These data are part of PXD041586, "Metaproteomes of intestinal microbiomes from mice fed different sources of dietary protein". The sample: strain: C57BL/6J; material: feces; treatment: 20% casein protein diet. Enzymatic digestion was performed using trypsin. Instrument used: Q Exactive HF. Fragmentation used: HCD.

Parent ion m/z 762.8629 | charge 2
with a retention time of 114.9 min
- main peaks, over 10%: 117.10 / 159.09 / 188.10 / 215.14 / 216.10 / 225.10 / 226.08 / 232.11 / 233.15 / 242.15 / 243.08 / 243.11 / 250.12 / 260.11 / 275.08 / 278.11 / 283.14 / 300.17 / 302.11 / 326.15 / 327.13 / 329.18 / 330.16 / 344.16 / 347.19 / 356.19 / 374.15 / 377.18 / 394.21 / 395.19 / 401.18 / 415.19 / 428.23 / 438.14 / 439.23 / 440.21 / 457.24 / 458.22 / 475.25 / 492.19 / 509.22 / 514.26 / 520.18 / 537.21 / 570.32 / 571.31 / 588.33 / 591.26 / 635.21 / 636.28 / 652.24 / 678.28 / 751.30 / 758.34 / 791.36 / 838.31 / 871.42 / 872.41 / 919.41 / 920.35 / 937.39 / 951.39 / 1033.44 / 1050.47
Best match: VC[+57.0215]NYVDWIQNTI (confidence 99%)
Formula: C68H101N17O21S | Precursor mass error: +2.2 ppm | Intensity explained: 76% | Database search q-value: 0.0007 | Observed mass: 1523.711 Da | Order not shown by the fragments: V1-C2, T11-I12
Labelled peaks: 233.15 y2, 347.19 y3, 475.25 y4, 588.33 y5, 260.11 b2, 374.15 b3, 537.21 b4, 636.28 b5, 751.30 b6, 937.39 b7, 1050.47 b8, 215.14 y2-H2O, 329.18 y3-H2O, 330.16 y3-NH3, 457.24 y4-H2O, 458.22 y4-NH3, 570.32 y5-H2O, 571.31 y5-NH3, 871.42 y7-H2O, 872.41 y7-NH3, 520.18 b4-NH3, 920.35 b7-NH3, 1033.44 b8-NH3, 232.11 a2, 509.22 a4, 188.10 int(NT-CO), 216.10 int(NT), 242.15 int(IQ), 243.11 int(QN), 250.12 int(NY-CO), 275.08 int(C[+57.0215]N), 278.11 int(NY), 300.17 int(WI), 302.11 int(DW), 326.15 int(QNT-H2O), 344.16 int(QNT), 356.19 int(IQN), 377.18 int(NYV), 401.18 int(VDW), 415.19 int(DWI), 428.23 int(WIQ), 438.14 int(C[+57.0215]NY), 514.26 int(VDWI), 159.09 imm. W